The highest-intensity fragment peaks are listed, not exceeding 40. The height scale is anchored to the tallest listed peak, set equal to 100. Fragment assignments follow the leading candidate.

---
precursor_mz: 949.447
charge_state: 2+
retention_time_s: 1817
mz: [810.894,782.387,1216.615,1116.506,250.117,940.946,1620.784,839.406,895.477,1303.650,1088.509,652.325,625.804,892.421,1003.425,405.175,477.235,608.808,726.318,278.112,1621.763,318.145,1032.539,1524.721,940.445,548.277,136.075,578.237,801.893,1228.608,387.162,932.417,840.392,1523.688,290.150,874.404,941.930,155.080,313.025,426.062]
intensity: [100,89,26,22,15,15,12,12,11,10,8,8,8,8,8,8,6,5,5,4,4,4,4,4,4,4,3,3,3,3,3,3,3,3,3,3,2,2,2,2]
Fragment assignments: 477.235 = y4+; 548.277 = y5+ +A; 782.387 = y7+ +PH; 895.477 = y8+ +I; 1032.539 = y9+ +H; 1216.615 = y11+ +PS; 608.808 = y11++; 1303.650 = y12+ +S; 652.325 = y12++; 1620.784 = y15+ +PGY; 810.894 = y15++; 892.421 = y16++ +Y; 278.112 = b2+ +NY; 1003.425 = b9+; 1116.506 = b10+ +I; 801.893 = y15-H2O++; 250.117 = a2+; 1088.509 = a10+; 940.445 = precursor-H2O++; 940.946 = precursor-NH3++; 155.080 = int(PG); 318.145 = int(YPG); 405.175 = int(PGYS); 136.075 = immonium Y
Candidate sequences: {"NYPGYSPSHIPHASQSR": 0.99}
Molecular formula: C83H120N26O26 | Calculated monoisotopic mass: 1896.8867 Da | Explained intensity: 86% | Protein match: A disintegrin and metalloproteinase with thrombospondin motifs 18 (ADAMTS18, Q8TE60) | Residues: 223-239 | Precursor neutral mass: 1896.879 Da | Residues whose order the peaks leave open: P3-Y5, P7-S8, P11-H12, S14-R17

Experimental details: The specimen is from Homo sapiens. Enzymatic digestion was performed using trypsin. Fragmentation by HCD.